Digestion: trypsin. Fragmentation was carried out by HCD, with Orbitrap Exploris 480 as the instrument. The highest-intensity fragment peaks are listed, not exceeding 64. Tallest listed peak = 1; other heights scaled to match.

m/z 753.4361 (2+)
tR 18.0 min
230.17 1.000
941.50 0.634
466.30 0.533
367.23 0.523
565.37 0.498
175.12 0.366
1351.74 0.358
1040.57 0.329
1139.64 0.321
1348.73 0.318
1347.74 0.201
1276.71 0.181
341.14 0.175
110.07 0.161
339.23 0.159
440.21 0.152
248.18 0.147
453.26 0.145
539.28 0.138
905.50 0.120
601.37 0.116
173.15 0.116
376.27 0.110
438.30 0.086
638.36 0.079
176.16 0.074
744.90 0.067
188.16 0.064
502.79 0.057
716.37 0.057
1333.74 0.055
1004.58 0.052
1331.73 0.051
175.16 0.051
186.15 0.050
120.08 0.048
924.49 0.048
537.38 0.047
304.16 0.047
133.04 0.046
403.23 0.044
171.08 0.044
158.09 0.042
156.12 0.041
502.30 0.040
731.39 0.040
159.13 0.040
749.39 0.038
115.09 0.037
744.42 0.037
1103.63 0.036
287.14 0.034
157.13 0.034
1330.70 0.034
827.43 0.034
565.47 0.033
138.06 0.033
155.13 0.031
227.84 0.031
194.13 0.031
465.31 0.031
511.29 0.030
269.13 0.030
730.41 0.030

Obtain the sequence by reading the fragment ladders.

Precursor neutral mass is 1504.858 Da (m/z 753.4361, charge state 2+).

From a start of water plus a proton (19.018), the y ions read from the C-terminal end:
y1 175.12: +156.10 = R
y2 304.16: +129.04 = maybe E
y3 403.23: +99.07 = V
y4 502.30: +99.07 = V
y5 601.37: +99.07 = V
y6 730.41: +129.04 = E
y8 941.50: +211.09 = tentatively N + P, order unknown
y9 1040.57: +99.07 = V
y10 1139.64: +99.07 = V
MH+ - last y ion: 366.22 = H with the terminal +229.16

Reading from the N-terminal end, the b series starts at a proton (1.007):
b1 367.23: +366.22 = H with the terminal +229.16
b2 466.30: +99.07 = V
b3 565.37: +99.07 = V
b? 905.50: +340.13 = a gap, not read here
b? 1004.58: +99.08 = V
b? 1103.63: +99.05 = V
Interval from the last b ion to the full peptide (MH+ less H2O): 384.22 = a gap, not read here

Result: (+229.16)-HVV<gap 211.09>EVVV<gap 129.04>R, incomplete where a mass is shown.

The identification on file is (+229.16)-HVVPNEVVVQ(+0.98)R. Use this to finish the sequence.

211.09: PN, 211.096 by calculation
129.04: Q(+0.98), 129.043 by calculation
The whole peptide comes to 1504.856 Da, against 1504.858 measured.

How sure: 99%
Peak labels:
110.07,immonium H
158.09,y1-NH3
175.12,y1
230.17,whole tag
287.14,y2-NH3
304.16,y2
339.23,a1
341.14,int(PNE)
367.23,b1
403.23,y3
438.30,a2
440.21,int(VPNE)
453.26,b6++
466.30,b2
502.30,y4
502.79,b7++
539.28,int(PNEVV)
565.37,b3
601.37,y5
730.41,y6
827.43,y7-NH3
905.50,b6
924.49,y8-NH3
941.50,y8
1004.58,b7
1040.57,y9
1103.63,b8
1139.64,y10